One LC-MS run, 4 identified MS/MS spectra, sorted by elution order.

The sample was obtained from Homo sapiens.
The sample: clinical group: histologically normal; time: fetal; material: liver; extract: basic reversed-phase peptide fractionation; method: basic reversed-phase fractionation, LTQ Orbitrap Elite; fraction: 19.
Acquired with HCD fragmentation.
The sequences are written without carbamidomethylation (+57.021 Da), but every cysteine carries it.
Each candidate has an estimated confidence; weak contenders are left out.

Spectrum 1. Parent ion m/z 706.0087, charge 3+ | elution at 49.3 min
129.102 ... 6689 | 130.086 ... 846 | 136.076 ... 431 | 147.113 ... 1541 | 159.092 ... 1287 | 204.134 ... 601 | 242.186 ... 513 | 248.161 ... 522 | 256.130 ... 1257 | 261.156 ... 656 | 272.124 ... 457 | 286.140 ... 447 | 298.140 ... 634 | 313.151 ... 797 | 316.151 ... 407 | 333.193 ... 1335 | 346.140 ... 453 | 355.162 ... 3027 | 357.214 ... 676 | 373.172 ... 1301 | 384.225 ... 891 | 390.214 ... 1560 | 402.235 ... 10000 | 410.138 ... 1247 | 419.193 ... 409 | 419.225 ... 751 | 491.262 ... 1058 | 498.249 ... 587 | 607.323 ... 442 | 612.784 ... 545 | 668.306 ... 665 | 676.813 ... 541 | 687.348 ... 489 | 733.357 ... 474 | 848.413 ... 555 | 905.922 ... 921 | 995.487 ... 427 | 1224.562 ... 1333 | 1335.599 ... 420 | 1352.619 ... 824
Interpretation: IKDFM(+15.99)IQGGDFTRGDGTGGK
Match probability: 0.99
Ion assignments:
129.102: y1-H2O
130.086: y1-NH3
147.113: y1
204.134: y2
242.186: b2
261.156: y3
357.214: b3
410.138: internal-DFM(+15.99)
419.225: y5
498.249: y10 2+
612.784: y13 2+
668.306: y14-NH3 2+
676.813: y14 2+
733.357: y15 2+
995.487: y10
1224.562: y13
1335.599: y14-NH3
1352.619: y14

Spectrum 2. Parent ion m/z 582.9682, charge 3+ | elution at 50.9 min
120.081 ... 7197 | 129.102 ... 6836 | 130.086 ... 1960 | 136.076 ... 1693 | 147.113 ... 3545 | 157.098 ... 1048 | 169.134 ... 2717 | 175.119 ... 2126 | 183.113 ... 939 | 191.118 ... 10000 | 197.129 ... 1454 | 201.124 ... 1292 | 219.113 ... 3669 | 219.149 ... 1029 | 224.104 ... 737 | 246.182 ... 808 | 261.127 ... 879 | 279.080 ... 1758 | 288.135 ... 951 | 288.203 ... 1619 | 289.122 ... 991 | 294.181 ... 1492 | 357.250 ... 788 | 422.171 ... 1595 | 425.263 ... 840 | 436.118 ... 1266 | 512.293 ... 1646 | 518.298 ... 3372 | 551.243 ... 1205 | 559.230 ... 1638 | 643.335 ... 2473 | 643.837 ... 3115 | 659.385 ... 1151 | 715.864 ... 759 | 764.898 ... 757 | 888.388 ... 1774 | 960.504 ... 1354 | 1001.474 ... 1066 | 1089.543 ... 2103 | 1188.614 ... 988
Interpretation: AFVGSPVEDNEKDLVK
Match probability: 0.90
Ion assignments:
120.081: immonium F
129.102: y1-H2O
130.086: y1-NH3
147.113: y1
157.098: internal-VG
169.134: internal-PV-CO
191.118: a2
197.129: internal-PV
219.113: b2
246.182: y2
643.335: y11 2+
643.837: y11 2+ iso1
764.898: y14 2+
960.504: y8
1089.543: y9
1188.614: y10

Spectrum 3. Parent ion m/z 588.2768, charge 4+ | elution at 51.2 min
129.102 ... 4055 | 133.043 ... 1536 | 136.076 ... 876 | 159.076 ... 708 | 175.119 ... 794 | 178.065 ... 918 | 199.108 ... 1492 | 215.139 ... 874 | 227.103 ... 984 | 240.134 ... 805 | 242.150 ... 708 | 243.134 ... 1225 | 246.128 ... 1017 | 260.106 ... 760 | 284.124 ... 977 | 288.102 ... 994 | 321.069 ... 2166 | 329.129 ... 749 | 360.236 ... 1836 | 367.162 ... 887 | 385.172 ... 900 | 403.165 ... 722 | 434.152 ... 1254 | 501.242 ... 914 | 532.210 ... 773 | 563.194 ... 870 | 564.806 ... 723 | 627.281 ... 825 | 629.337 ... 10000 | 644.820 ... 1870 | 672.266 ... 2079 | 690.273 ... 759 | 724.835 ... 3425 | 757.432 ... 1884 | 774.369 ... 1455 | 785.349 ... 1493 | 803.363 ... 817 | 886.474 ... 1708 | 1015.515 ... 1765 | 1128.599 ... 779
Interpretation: GTM(+15.99)PEGTIVCCLEEKPGDRGK
Match probability: 0.99
Ion assignments:
129.102: y1-H2O
133.043: immonium C(cam)
159.076: b2
199.108: internal-PE-CO
215.139: internal-TI
227.103: internal-PE
243.134: internal-LE
260.106: internal-VC
284.124: internal-PEG
288.102: b3-H2O
321.069: internal-CC
360.236: y3
385.172: internal-PEGT
403.165: b4
434.152: internal-CCL
532.210: b5
563.194: internal-CCLE
564.806: y10 2+
629.337: y6
644.820: y11 2+
672.266: b7-H2O
690.273: b7
724.835: y12 2+
757.432: y7
774.369: y13 2+
785.349: b8-H2O
803.363: b8
886.474: y8
1015.515: y9
1128.599: y10

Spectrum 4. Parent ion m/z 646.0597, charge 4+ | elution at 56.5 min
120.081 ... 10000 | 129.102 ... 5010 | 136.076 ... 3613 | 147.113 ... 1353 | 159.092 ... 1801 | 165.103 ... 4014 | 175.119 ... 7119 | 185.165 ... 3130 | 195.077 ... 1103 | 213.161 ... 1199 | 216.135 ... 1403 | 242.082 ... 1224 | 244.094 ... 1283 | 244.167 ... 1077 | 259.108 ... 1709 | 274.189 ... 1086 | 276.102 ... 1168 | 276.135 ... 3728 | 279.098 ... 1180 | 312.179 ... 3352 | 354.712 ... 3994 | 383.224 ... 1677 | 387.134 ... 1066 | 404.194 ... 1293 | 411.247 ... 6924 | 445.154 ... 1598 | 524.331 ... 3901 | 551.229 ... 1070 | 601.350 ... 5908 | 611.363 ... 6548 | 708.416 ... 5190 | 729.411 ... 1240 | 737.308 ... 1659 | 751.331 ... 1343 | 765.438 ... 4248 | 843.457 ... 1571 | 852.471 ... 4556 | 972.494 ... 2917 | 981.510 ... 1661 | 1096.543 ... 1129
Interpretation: FQQM(+15.99)WISKQEYDESGPSIVHR
Match probability: 0.99
Ion assignments:
120.081: immonium F
136.076: immonium Y
159.092: immonium W
175.119: y1
185.165: internal-IV-CO
213.161: internal-IV
216.135: internal-SK
259.108: b2-NH3
276.102: internal-QM(+15.99)
276.135: b2
279.098: internal-YD
312.179: y2
354.712: y6 2+
383.224: y7 2+
404.194: b3
411.247: y3
524.331: y4
551.229: b4
611.363: y5
708.416: y6
737.308: b5
765.438: y7
852.471: y8
981.510: y9
1096.543: y10